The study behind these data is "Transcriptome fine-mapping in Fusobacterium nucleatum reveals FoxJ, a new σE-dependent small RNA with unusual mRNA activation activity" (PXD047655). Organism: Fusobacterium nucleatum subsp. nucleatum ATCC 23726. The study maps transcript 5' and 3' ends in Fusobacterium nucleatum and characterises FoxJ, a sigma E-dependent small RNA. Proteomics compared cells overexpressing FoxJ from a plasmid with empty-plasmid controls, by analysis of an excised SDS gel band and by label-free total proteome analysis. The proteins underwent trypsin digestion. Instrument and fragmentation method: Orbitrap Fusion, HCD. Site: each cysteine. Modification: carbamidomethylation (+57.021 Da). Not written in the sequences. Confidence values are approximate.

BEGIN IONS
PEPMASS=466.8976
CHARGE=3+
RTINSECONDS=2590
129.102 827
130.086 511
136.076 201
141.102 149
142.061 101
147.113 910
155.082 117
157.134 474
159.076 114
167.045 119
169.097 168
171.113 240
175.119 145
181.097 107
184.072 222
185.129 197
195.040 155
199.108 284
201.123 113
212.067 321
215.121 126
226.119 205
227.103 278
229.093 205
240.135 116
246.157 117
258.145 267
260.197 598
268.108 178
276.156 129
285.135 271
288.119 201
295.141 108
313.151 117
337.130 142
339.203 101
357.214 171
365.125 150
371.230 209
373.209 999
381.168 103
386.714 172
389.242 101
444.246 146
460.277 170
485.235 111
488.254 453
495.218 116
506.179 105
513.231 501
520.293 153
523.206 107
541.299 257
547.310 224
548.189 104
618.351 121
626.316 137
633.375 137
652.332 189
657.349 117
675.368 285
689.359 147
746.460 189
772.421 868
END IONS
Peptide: NNNFHPGASAEIK
Confidence: firm, 99%
Theoretical neutral mass: 1397.6688 Da
Matched intensity: 43%
Cleavages seen: 9 of 12
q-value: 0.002
Protein match: Phenylalanine--tRNA ligase beta subunit (pheT, D5RE82)
Residues: 642-654
Species: Fusobacterium nucleatum
Ions assigned: {"y1-H2O": 129.102, "y1-NH3": 130.086, "y1": 147.113, "b2-NH3": 212.067, "internal PGA": 226.119, "b2": 229.093, "y2": 260.197, "internal SAE": 288.119, "internal PGAS": 313.151, "y3-H2O": 371.230, "y8^2+": 386.714, "y3": 389.242, "y4": 460.277, "internal PGASAE": 513.231, "y5": 547.310, "y6": 618.351, "y7": 675.368, "y8": 772.421}
Further peaks fit a co-eluting peptide: KEVMPAPTPAPEK, 3+, precursor 465.58. Ions: b2 258.145, y2 276.156, b3 357.214, y3 373.209, y4 444.246, b4 488.254, y5 541.299